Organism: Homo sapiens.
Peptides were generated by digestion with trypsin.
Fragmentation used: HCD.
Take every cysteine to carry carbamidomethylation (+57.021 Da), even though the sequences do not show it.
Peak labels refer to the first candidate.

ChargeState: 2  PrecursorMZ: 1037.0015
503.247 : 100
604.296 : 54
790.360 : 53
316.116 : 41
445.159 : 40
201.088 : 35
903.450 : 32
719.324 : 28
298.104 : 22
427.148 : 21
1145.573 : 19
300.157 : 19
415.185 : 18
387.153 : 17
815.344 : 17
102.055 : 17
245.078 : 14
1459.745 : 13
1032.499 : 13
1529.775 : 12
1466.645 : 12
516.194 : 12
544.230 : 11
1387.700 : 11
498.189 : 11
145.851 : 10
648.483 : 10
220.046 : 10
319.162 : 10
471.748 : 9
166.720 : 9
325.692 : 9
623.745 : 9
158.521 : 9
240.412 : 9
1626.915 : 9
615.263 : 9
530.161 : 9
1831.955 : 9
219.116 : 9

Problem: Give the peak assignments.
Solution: 319.162 -> y3, 503.247 -> y5, 604.296 -> y6, 719.324 -> y7, 790.360 -> y8, 903.450 -> y9, 1032.499 -> y10, 1145.573 -> y11, 1387.700 -> y13, 1529.775 -> y15, 245.078 -> b2, 316.116 -> b3, 445.159 -> b4, 544.230 -> b5, 615.263 -> b6, 815.344 -> b8, 298.104 -> b3-18, 427.148 -> b4-18, 102.055 -> a1, 201.088 -> int. AQ[+0.9840], 300.157 -> int. AQ[+0.9840]V, 415.185 -> int. DAQ[+0.9840]V

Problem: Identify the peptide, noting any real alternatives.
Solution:
1) EDAQ[+0.9840]VAAEILEIADTPSGDK, 0.99

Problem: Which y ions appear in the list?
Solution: y3, y5, y6, y7, y8, y9, y10, y11, y13 and y15.

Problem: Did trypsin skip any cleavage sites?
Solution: Zero missed sites.

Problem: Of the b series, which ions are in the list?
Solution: b2, b3, b4, b5, b6 and b8.

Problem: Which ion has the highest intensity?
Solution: The ion y5 accounts for m/z 503.247: the last 5 residues (PSGDK), charge 1+.